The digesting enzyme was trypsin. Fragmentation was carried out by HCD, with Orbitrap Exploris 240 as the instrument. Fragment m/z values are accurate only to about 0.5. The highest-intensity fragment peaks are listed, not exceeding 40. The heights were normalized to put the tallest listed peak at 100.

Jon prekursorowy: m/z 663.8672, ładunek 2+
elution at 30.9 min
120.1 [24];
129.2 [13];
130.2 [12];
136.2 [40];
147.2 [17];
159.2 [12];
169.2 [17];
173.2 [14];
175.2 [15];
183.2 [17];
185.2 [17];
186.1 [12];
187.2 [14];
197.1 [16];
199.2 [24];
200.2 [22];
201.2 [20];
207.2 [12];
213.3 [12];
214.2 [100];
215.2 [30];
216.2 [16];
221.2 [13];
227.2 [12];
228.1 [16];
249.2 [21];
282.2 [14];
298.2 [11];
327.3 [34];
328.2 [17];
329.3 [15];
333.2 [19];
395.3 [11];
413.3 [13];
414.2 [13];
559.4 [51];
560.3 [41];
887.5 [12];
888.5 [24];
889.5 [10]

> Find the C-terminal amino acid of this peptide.
Lysine, written K.

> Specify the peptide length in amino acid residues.
12 residues long.

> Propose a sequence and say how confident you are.
#1 VNLISQLPEADK (99%)

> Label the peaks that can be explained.
y1 +K 147.2
y3 +AD 333.2
y5 +PE 559.4
y8 +SQL 887.5
b2 +VN 214.2
b3 +L 327.3
y1-H2O 129.2
b2-NH3 197.1

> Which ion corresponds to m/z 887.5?
Assignment for m/z 887.5: y8, i.e. the last 8 residues (SQLPEADK), charge 1+.

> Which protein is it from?
Eukaryotic translation initiation factor 4 gamma 2 (LOC411154, A0A7M7L7W3), residues 650 to 661.